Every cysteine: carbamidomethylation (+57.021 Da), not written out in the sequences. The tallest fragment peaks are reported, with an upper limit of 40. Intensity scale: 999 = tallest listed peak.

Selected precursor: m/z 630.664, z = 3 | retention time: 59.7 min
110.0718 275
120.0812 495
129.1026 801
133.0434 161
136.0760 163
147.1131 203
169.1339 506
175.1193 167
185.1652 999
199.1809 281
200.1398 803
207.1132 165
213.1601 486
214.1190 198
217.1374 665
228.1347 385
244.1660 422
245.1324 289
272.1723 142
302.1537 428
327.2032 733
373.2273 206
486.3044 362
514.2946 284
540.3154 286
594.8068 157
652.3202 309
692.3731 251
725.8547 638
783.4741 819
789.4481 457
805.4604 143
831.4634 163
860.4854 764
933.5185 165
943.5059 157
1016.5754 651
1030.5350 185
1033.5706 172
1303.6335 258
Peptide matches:
1. IVNIFN[Deamidated]GTSCPSLGGKPK (prob. 99%)
Molecular formula: C83H136N22O26S
Protein match: Caspase-9 (CASP9, P55211)
Location: 263-280
Measured neutral mass: 1888.970 Da
Peak assignments: 120.0812 Imm-F | 129.1026 y(1)-H2O | 133.0434 Imm-C(cam) | 147.1131 y(1) | 185.1652 a(2) | 200.1398 NI-CO internal | 213.1601 b(2) | 214.1190 VN internal | 228.1347 NI internal | 244.1660 y(2) | 327.2032 b(3) | 486.3044 y(5) | 540.3154 PSLGGK internal | 594.8068 y(12)++ | 652.3202 y(13)++ | 725.8547 y(14)++ | 783.4741 y(8) | 943.5059 y(9) | 1030.5350 y(10) | 1303.6335 y(13)

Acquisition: Organism of origin: Homo sapiens. Sample details: material: bladder tissue; method: LC-MS/MS, Q Exactive HF. Enzymatic digestion was performed using trypsin. Precursors were fragmented using HCD.